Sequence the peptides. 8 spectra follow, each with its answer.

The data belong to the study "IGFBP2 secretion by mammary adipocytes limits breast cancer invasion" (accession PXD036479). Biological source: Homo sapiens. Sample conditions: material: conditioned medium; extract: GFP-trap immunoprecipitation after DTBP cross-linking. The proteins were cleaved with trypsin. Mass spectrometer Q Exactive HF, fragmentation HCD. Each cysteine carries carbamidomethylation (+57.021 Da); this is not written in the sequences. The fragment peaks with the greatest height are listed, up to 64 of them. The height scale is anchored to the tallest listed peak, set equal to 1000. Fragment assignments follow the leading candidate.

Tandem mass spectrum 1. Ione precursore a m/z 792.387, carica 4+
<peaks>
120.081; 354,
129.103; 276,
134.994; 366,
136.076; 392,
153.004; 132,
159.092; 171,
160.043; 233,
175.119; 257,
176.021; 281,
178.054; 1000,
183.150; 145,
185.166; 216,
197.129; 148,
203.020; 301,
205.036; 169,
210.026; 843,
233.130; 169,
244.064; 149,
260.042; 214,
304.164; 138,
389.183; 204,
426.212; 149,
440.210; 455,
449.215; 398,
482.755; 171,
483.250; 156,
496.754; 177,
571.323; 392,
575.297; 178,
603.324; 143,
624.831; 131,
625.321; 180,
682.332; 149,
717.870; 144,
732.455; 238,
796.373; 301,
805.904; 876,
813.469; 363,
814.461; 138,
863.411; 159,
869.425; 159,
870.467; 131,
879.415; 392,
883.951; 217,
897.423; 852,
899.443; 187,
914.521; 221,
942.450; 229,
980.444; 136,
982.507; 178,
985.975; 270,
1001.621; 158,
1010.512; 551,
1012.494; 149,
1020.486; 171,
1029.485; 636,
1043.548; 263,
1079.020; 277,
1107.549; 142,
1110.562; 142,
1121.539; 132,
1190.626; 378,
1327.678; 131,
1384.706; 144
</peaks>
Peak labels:
m/z 120.081: imm F
m/z 159.092: imm W
m/z 175.119: y1
m/z 304.164: y2
m/z 440.210: b8-H2O++
m/z 449.215: b8++
m/z 496.754: b9-H2O++
m/z 603.324: y4
m/z 625.321: b5
m/z 682.332: b6
m/z 796.373: b7
m/z 805.904: y13++
m/z 813.469: y6
m/z 863.411: y14++
m/z 869.425: a8
m/z 879.415: b8-H2O
m/z 897.423: b8
m/z 914.521: y7
m/z 942.450: y16++
m/z 980.444: b19-NH3++
m/z 982.507: a9
m/z 985.975: y17++
m/z 1010.512: b9
m/z 1020.486: y18-H2O++
m/z 1029.485: y18++
m/z 1043.548: y8
m/z 1079.020: y19++
m/z 1190.626: y9
m/z 1327.678: y10
m/z 1384.706: y11
Hits: {"RFSFSGNTLVSSSADPEGHFETPIWIER": 0.99}
Intensity explained: 53%; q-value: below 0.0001; From protein: Neutral alpha-glucosidase AB (GANAB, Q14697)

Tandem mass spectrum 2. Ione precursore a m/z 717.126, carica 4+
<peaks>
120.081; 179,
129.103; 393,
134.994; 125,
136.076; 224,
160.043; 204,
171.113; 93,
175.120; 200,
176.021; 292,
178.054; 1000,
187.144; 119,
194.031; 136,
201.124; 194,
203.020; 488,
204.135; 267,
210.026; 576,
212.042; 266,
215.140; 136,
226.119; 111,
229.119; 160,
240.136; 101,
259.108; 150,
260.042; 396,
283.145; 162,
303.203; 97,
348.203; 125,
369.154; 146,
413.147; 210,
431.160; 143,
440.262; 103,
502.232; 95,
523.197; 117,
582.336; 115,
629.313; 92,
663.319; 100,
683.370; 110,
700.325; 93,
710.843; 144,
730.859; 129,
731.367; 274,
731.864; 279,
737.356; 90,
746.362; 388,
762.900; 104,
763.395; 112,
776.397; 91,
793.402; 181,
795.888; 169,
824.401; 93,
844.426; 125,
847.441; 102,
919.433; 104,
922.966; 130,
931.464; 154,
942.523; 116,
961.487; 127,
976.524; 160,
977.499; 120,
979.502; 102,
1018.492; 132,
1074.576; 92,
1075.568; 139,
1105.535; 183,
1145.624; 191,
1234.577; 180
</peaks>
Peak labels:
m/z 129.103: y1-H2O
m/z 171.113: a2
m/z 204.135: y2
m/z 683.370: b6
m/z 763.395: b7-NH3
m/z 795.888: b14-NH3++
m/z 922.966: y17++
m/z 961.487: y9
m/z 979.502: y18++
m/z 1074.576: y10
m/z 1145.624: y11
Hits: {"TPVKEQPQLTSTCHIAISNSENLLGK": 0.90}
Intensity explained: 15%; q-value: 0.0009; From protein: Proliferation marker protein Ki-67 (MKI67, P46013)

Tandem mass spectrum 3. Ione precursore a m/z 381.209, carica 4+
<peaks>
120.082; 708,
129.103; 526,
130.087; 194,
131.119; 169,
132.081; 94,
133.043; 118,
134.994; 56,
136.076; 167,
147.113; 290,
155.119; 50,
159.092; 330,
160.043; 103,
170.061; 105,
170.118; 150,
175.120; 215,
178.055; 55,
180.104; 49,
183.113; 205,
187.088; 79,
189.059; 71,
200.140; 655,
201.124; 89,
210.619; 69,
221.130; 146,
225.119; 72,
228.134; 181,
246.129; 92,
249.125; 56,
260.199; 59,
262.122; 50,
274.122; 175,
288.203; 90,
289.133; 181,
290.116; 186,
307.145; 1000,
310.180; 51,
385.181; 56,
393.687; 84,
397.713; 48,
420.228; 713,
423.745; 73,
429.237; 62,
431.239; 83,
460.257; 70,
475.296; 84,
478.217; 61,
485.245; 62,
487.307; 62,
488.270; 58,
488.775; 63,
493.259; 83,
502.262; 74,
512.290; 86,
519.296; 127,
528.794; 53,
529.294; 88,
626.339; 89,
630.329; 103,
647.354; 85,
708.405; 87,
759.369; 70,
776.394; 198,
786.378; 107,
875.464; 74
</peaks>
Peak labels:
m/z 120.082: imm F
m/z 129.103: y1-H2O
m/z 130.087: y1-NH3
m/z 133.043: imm C(cam)
m/z 147.113: y1
m/z 200.140: a2
m/z 210.619: y3++
m/z 228.134: b2
m/z 246.129: internal LC-CO
m/z 274.122: internal LC
m/z 289.133: y2-H2O
m/z 290.116: y2-NH3
m/z 307.145: y2
m/z 420.228: y3
m/z 493.259: b8-H2O++
m/z 502.262: b8++
m/z 519.296: y4
m/z 630.329: y5-H2O
Hits: {"NLKKENFEVLCK": 0.90}
Intensity explained: 56%; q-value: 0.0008; From protein: Serotransferrin (TF, Q29443)

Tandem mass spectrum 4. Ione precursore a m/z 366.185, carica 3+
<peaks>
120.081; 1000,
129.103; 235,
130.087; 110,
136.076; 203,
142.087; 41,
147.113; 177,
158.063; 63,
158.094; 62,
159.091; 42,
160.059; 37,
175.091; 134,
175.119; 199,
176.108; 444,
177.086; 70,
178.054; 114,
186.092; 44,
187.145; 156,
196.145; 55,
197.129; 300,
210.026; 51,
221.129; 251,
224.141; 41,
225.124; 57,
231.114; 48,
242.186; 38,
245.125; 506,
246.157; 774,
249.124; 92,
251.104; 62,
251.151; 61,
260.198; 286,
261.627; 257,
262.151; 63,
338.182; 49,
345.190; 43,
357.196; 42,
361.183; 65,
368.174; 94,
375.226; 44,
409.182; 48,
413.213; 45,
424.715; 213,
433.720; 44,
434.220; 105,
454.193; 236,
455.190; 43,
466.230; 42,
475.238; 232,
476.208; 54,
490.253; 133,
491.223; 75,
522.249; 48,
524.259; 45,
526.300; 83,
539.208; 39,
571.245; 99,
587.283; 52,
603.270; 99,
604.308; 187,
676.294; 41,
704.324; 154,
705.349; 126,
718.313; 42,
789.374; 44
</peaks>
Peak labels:
m/z 120.081: imm F
m/z 158.094: y1-NH3
m/z 175.119: y1
m/z 221.129: a2
m/z 231.114: b2-H2O
m/z 245.125: y2-NH3
m/z 249.124: b2
m/z 262.151: y2
m/z 368.174: y6++
m/z 424.715: y7++
m/z 466.230: y8-H2O++
m/z 475.238: y8++
m/z 718.313: y6-NH3
Hits: {"FTISRDDSR": 0.98}
Intensity explained: 33%; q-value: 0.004; From protein: Immunoglobulin alpha-2 heavy chain (P0DOX2)

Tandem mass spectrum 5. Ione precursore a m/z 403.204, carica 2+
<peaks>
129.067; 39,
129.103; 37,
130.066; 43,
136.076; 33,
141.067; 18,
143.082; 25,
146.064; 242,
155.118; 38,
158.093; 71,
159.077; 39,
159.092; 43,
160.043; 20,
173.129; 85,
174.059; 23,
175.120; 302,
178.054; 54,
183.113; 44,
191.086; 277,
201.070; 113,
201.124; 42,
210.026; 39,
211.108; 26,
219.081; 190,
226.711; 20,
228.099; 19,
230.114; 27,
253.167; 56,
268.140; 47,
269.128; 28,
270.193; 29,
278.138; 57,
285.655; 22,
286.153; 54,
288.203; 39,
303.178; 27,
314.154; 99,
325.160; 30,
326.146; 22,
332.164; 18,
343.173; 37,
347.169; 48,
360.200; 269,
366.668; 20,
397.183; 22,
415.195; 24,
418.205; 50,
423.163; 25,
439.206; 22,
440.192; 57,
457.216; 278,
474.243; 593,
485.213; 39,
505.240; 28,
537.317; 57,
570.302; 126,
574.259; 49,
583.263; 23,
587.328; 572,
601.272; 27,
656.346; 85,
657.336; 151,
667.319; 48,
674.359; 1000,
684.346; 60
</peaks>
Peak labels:
m/z 158.093: y1-NH3
m/z 173.129: internal SL-CO
m/z 175.120: y1
m/z 183.113: internal SL-H2O
m/z 191.086: a2
m/z 201.070: b2-H2O
m/z 201.124: internal SL
m/z 219.081: b2
m/z 285.655: y5-NH3++
m/z 286.153: y2-NH3
m/z 303.178: y2
m/z 314.154: b3-H2O
m/z 332.164: b3
m/z 343.173: y3-NH3
m/z 360.200: y3
m/z 457.216: y4-NH3
m/z 474.243: y4
m/z 570.302: y5-NH3
m/z 587.328: y5
m/z 656.346: y6-H2O
m/z 657.336: y6-NH3
m/z 674.359: y6
Hits: {"MSLNGQR": 0.99}
Intensity explained: 72%; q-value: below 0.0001; From protein: Insulin-like growth factor-binding protein 2 (IGFBP2, P18065)

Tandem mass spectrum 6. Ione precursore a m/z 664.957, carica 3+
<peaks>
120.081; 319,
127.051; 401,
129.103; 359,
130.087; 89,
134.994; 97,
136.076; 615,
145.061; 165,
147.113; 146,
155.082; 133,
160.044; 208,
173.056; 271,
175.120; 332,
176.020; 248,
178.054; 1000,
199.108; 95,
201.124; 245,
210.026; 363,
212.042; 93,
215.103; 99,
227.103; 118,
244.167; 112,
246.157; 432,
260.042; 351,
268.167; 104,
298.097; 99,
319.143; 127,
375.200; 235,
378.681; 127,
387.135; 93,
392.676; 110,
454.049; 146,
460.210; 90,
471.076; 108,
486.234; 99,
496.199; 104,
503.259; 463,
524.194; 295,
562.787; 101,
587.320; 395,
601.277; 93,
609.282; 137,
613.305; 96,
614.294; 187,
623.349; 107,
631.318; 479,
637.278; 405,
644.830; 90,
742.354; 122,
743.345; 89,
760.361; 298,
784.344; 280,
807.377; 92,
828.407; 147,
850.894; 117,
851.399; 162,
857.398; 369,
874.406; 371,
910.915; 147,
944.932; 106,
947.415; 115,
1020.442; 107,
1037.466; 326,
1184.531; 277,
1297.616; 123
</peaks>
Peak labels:
m/z 120.081: imm F
m/z 136.076: imm Y
m/z 145.061: a2
m/z 173.056: b2
m/z 175.120: y1
m/z 199.108: internal PE-CO
m/z 227.103: internal PE
m/z 246.157: y2
m/z 298.097: internal CH
m/z 375.200: y3
m/z 387.135: internal PEC
m/z 486.234: y4-NH3
m/z 503.259: y4
m/z 524.194: internal PECH
m/z 613.305: y5-H2O
m/z 614.294: y5-NH3
m/z 631.318: y5
m/z 637.278: internal PECHL
m/z 742.354: y6-H2O
m/z 760.361: y6
m/z 784.344: internal PECHLF
m/z 874.406: y7
m/z 910.915: y14++
m/z 1020.442: y8-NH3
m/z 1037.466: y8
m/z 1184.531: y9
m/z 1297.616: y10
Hits: {"GDPECHLFYNEQQEAR": 0.99}
Intensity explained: 50%; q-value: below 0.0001; From protein: Insulin-like growth factor-binding protein 2 (IGFBP2, P18065)

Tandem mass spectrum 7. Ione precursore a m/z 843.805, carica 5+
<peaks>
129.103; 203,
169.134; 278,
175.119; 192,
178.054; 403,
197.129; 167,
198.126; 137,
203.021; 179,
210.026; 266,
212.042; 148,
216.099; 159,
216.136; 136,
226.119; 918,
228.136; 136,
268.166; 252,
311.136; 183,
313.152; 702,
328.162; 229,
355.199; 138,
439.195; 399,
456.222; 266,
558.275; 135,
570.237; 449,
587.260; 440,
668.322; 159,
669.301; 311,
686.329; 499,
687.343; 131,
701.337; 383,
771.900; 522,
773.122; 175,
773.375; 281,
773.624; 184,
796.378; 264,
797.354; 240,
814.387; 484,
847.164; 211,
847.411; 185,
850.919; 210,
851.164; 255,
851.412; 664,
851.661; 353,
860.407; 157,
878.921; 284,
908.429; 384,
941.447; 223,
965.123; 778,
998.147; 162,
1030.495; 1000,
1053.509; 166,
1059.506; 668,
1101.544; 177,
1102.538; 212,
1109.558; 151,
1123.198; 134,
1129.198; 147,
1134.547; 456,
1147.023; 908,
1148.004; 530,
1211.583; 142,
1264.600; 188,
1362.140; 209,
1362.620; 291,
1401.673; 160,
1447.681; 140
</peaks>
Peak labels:
m/z 169.134: internal PV-CO
m/z 175.119: y1
m/z 197.129: internal PV
m/z 198.126: internal QP-CO
m/z 216.099: internal QS
m/z 216.136: internal SK
m/z 226.119: internal QP
m/z 228.136: internal VQ
m/z 268.166: internal PVA
m/z 311.136: b3-NH3
m/z 313.152: internal PQS
m/z 328.162: b3
m/z 355.199: internal SPVA
m/z 439.195: b4-NH3
m/z 456.222: b4
m/z 570.237: b5-NH3
m/z 587.260: b5
m/z 668.322: b6-H2O
m/z 669.301: b6-NH3
m/z 686.329: b6
m/z 701.337: y10++
m/z 796.378: b7-H2O
m/z 797.354: b7-NH3
m/z 814.387: b7
m/z 850.919: y13++
m/z 860.407: y6
m/z 908.429: y14++
m/z 941.447: y23+++
m/z 965.123: y24+++
m/z 998.147: y25+++
m/z 1030.495: y26+++
m/z 1059.506: y27+++
m/z 1101.544: y8
m/z 1102.538: y8 13C
m/z 1134.547: y29+++
m/z 1147.023: y18++
m/z 1264.600: y9
m/z 1362.140: y22++
m/z 1401.673: y10
Hits: {"QAQQMVQPQSPVAVSQSKPGCYDNGKHYQINQQWER": 0.99}
Intensity explained: 68%; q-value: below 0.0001; From protein: Fibronectin (FN1, P02751)

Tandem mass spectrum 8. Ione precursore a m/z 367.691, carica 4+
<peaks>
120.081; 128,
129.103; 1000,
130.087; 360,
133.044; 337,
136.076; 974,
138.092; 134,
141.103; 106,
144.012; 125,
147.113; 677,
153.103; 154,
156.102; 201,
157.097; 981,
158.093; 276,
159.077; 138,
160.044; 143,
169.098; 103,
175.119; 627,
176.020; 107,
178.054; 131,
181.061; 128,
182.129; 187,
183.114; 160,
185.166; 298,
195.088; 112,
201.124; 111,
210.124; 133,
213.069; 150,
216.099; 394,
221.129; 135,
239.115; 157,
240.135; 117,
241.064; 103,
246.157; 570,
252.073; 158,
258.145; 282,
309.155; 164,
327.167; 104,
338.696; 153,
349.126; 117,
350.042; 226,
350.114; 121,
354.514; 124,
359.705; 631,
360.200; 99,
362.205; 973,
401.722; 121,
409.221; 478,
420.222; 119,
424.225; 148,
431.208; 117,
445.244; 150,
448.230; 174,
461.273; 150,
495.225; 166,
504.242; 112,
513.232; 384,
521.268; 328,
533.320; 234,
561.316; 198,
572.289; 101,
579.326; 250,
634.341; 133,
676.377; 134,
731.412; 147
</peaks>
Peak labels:
m/z 129.103: y1-H2O
m/z 130.087: y1-NH3
m/z 133.044: a1
m/z 138.092: y2++
m/z 147.113: y1
m/z 258.145: y2-NH3
m/z 362.205: y3
m/z 431.208: b8-NH3++
m/z 461.273: y4
m/z 504.242: b9++
Hits: {"CPAGHKLNEVSQK": 0.90}
Intensity explained: 25%; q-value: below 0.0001; From protein: Fibrillin-1 (FBN1, P35555)